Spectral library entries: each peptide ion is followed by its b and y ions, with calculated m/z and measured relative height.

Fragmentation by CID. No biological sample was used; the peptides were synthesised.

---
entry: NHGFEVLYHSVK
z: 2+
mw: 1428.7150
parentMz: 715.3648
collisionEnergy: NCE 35
mzs: [246.181, 252.109, 309.131, 333.213, 456.199, 470.272, 487.769, 549.262, 585.242, 589.814, 592.778, 633.336, 642.312, 658.343, 684.310, 746.420, 797.394, 845.488, 960.457, 974.531, 1097.516, 1121.599, 1178.620, 1184.548, 1283.617]
intensities: [200, 3401, 1100, 1200, 1000, 1801, 100, 900, 1700, 1100, 1801, 6899, 1899, 5498, 4099, 2400, 1899, 2400, 1801, 2700, 1100, 2600, 10000, 400, 300]
label: ["y2+", "b2+", "b3+", "y3+", "b4+", "y4+", "y8++", "b9++", "b5+", "y10++", "b10++", "y5+", "b11++", "y11++", "b6+", "y6+", "b7+", "y7+", "b8+", "y8+", "b9+", "y9+", "y10+", "b10+", "b11+"]

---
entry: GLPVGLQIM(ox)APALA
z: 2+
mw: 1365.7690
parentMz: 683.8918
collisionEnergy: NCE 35
mzs: [268.166, 367.234, 371.229, 424.255, 442.266, 537.340, 589.301, 665.398, 702.385, 778.482, 830.444, 925.518, 996.555, 1000.550, 1164.645]
intensities: [357, 1785, 1785, 714, 2500, 9285, 4643, 5357, 3215, 2857, 10000, 3215, 2857, 4643, 4285]
label: ["b3+", "b4+", "y4+", "b5+", "y5+", "b6+", "y6+", "b7+", "y7+", "b8+", "y8+", "b9+", "b10+", "y10+", "b12+"]

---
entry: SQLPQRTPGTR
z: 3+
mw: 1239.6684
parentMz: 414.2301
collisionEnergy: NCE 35
mzs: [216.098, 329.182, 344.198, 355.701, 406.225, 408.228, 430.241, 456.754, 513.296]
intensities: [4199, 2700, 200, 200, 900, 1600, 900, 7402, 10000]
label: ["b2+", "b3+", "y6++", "b6++", "b7++", "y7++", "y4+", "y8++", "y9++"]

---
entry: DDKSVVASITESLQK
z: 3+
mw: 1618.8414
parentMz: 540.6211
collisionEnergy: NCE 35
mzs: [231.061, 275.171, 302.669, 353.193, 358.185, 359.156, 388.255, 401.701, 409.735, 446.188, 453.251, 458.243, 475.287, 488.769, 508.767, 545.257, 573.288, 587.838, 604.330, 616.804, 631.354, 644.325, 673.346, 695.401, 705.378, 715.362, 737.375, 752.914, 802.394, 818.462, 905.494, 915.478]
intensities: [200, 400, 100, 1300, 400, 200, 600, 1000, 700, 100, 900, 3301, 1899, 900, 3301, 200, 1000, 400, 4099, 800, 200, 1400, 700, 400, 10000, 1300, 4199, 200, 1700, 500, 400, 800]
label: ["b2+", "y2+", "y5++", "y6++", "b7++", "b3+", "y3+", "b8++", "y7++", "b4+", "y8++", "b9++", "y4+", "y9++", "b10++", "b5+", "b11++", "y11++", "y5+", "b12++", "y12++", "b6+", "b13++", "y13++", "y6+", "b7+", "b14++", "y14++", "b8+", "y7+", "y8+", "b9+"]

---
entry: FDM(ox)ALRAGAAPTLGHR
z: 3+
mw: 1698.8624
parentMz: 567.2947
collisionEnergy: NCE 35
mzs: [175.119, 185.103, 263.103, 292.169, 312.178, 340.696, 369.199, 375.684, 376.214, 410.138, 411.202, 411.733, 439.713, 440.243, 475.232, 475.762, 481.175, 482.283, 510.750, 553.812, 559.277, 583.331, 594.259, 609.800, 610.355, 645.873, 666.342, 680.384, 694.853, 719.391, 750.360, 751.421, 763.383, 776.904, 821.397, 822.458, 878.419, 879.480, 949.456, 950.517, 1020.493]
intensities: [300, 100, 700, 200, 400, 7002, 2100, 300, 1400, 900, 600, 400, 900, 400, 2600, 1500, 900, 2900, 3601, 1500, 6099, 1700, 500, 400, 2100, 3201, 600, 10000, 200, 5098, 1100, 1200, 700, 1801, 500, 400, 300, 300, 1600, 800, 3501]
label: ["y1+", "y3++", "b2+", "y5++", "y2+", "y6++", "y3+", "b6++", "y7++", "b3+", "b7++", "y8++", "b8++", "y9++", "b9++", "y10++", "b4+", "y4+", "b10++", "y11++", "b11++", "y5+", "b5+", "b12++", "y12++", "y13++", "b13++", "y6+", "b14++", "y14++", "b6+", "y7+", "b15++", "y15++", "b7+", "y8+", "b8+", "y9+", "b9+", "y10+", "b10+"]

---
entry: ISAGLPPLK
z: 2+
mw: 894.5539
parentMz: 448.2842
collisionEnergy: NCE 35
mzs: [147.113, 201.123, 260.197, 272.160, 284.197, 312.708, 329.182, 348.226, 357.250, 391.742, 442.266, 454.302, 539.319, 567.386, 624.408, 695.445, 749.456, 782.477]
intensities: [300, 3401, 100, 300, 200, 200, 1600, 700, 500, 700, 2100, 6201, 100, 700, 3301, 10000, 700, 2600]
label: ["y1+", "b2+", "y2+", "b3+", "y5++", "y6++", "b4+", "y7++", "y3+", "y8++", "b5+", "y4+", "b6+", "y5+", "y6+", "y7+", "b8+", "y8+"]

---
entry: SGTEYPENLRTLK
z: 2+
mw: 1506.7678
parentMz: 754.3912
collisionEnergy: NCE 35
mzs: [246.108, 361.245, 375.151, 485.788, 517.346, 538.214, 567.319, 624.796, 630.430, 631.841, 681.338, 682.364, 710.875, 744.473, 873.515, 970.568, 991.437, 1133.631, 1147.538, 1248.585, 1262.674, 1361.670]
intensities: [100, 200, 400, 600, 600, 500, 1400, 100, 400, 400, 200, 400, 400, 1100, 400, 10000, 200, 1600, 300, 200, 200, 700]
label: ["b3+", "y3+", "b4+", "y8++", "y4+", "b5+", "y9++", "b11++", "y5+", "y10++", "b12++", "y11++", "y12++", "y6+", "y7+", "y8+", "b9+", "y9+", "b10+", "b11+", "y10+", "b12+"]

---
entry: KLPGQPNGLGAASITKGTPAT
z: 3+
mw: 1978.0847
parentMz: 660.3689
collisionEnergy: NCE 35
mzs: [288.155, 446.225, 473.764, 509.282, 517.293, 524.319, 537.793, 552.812, 574.320, 594.335, 596.328, 621.372, 622.846, 675.367, 703.394, 728.394, 735.415, 767.441, 788.451, 795.952, 846.476, 869.460, 875.483, 895.002, 905.520, 926.002, 930.521, 946.520, 962.542, 1191.648]
intensities: [1000, 200, 100, 100, 500, 300, 200, 800, 700, 200, 700, 500, 100, 1100, 900, 100, 200, 1400, 400, 200, 10000, 300, 700, 100, 200, 200, 1600, 200, 100, 100]
label: ["y3+", "y5+", "y10++", "y11++", "b11++", "b5+", "y12++", "b12++", "y6+", "y13++", "b13++", "b6+", "y14++", "y7+", "b15++", "y16++", "b7+", "b16++", "y8+", "b17++", "b18++", "y19++", "y9+", "b19++", "b9+", "y20++", "b20++", "y10+", "b10+", "b13+"]

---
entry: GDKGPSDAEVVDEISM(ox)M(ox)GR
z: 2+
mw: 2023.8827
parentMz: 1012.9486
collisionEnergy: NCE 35
mzs: [613.243, 657.284, 726.327, 728.321, 855.370, 857.364, 862.877, 926.924, 956.432, 970.397, 984.438, 1055.500, 1069.465, 1168.534, 1170.527, 1297.576, 1299.570, 1368.613, 1412.654, 1667.725, 1724.747]
intensities: [1250, 3750, 1250, 625, 5000, 1875, 2500, 10000, 1875, 3750, 625, 2500, 3125, 2500, 5625, 1250, 1250, 5000, 1875, 1250, 1250]
label: ["y5+", "b7+", "y6+", "b8+", "y7+", "b9+", "y16++", "y17++", "b10+", "y8+", "y18++", "b11+", "y9+", "y10+", "b12+", "y11+", "b13+", "y12+", "b14+", "y15+", "y16+"]

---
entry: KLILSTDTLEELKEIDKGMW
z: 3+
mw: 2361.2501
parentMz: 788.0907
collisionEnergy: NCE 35
mzs: [242.186, 336.138, 355.270, 468.354, 503.755, 521.254, 555.386, 557.821, 560.297, 622.343, 624.818, 636.281, 656.434, 678.885, 689.340, 742.932, 745.882, 749.365, 771.461, 796.405, 807.453, 853.919, 863.995, 872.509, 878.408, 904.443, 921.509, 947.959, 985.593, 1004.501, 1006.503, 1014.067, 1061.043, 1079.587, 1114.635, 1117.585, 1119.587, 1243.678, 1248.629, 1356.762, 1377.672]
intensities: [200, 200, 500, 900, 400, 1300, 300, 100, 900, 400, 400, 1000, 400, 100, 500, 200, 200, 900, 800, 900, 800, 300, 1000, 500, 1899, 1500, 2500, 5898, 2100, 6899, 1600, 1000, 10000, 3000, 600, 8398, 800, 1100, 300, 900, 200]
label: ["b2+", "y2+", "b3+", "b4+", "y8++", "y4+", "b5+", "b10++", "y9++", "b11++", "y10++", "y5+", "b6+", "b12++", "y11++", "b13++", "y12++", "y6+", "b7+", "y13++", "b14++", "y14++", "b15++", "b8+", "y7+", "y15++", "b16++", "y16++", "b9+", "y17++", "y8+", "b18++", "y18++", "b19++", "b10+", "y19++", "y9+", "b11+", "y10+", "b12+", "y11+"]

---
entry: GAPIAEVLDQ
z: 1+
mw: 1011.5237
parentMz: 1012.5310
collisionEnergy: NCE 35
mzs: [375.187, 410.240, 474.256, 539.282, 603.298, 638.351, 674.336, 751.435, 866.462, 884.472, 955.509]
intensities: [100, 500, 400, 1300, 300, 4700, 500, 7598, 10000, 2800, 200]
label: ["y3+", "b5+", "y4+", "b6+", "y5+", "b7+", "y6+", "b8+", "b9+", "y8+", "y9+"]

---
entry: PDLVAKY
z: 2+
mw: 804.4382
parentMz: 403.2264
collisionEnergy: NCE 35
mzs: [182.081, 213.087, 310.176, 312.689, 326.171, 381.213, 425.239, 480.282, 496.277, 593.366, 624.372, 708.393]
intensities: [5098, 8599, 2100, 800, 7500, 5601, 3301, 5898, 4700, 10000, 4099, 4700]
label: ["y1+", "b2+", "y2+", "b6++", "b3+", "y3+", "b4+", "y4+", "b5+", "y5+", "b6+", "y6+"]

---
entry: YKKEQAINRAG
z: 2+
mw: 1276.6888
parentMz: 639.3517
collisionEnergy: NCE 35
mzs: [292.166, 303.178, 417.220, 420.261, 429.725, 493.773, 530.305, 549.303, 557.820, 566.317, 601.342, 601.836, 729.400, 748.399, 858.443, 861.483, 986.538]
intensities: [2600, 400, 2500, 1801, 300, 10000, 1600, 3201, 4800, 6899, 2400, 4700, 3701, 700, 6401, 1300, 6001]
label: ["b2+", "y3+", "y4+", "b3+", "y8++", "y9++", "y5+", "b4+", "y10++", "b9++", "y6+", "b10++", "y7+", "b6+", "y8+", "b7+", "y9+"]

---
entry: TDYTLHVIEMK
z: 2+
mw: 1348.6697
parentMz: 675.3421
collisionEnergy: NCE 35
mzs: [217.082, 278.153, 378.707, 380.145, 407.196, 435.249, 481.193, 485.773, 520.280, 536.769, 567.305, 594.277, 619.348, 624.818, 731.336, 756.407, 830.404, 869.491, 943.488, 970.539, 1072.531, 1133.602, 1203.571]
intensities: [500, 3301, 200, 500, 1300, 400, 1200, 700, 2400, 100, 10000, 700, 2800, 900, 1200, 8599, 2800, 3999, 3000, 4099, 6401, 2100, 2100]
label: ["b2+", "y2+", "y6++", "b3+", "y3+", "y7++", "b4+", "y8++", "y4+", "b9++", "y9++", "b5+", "y5+", "y10++", "b6+", "y6+", "b7+", "y7+", "b8+", "y8+", "b9+", "y9+", "b10+"]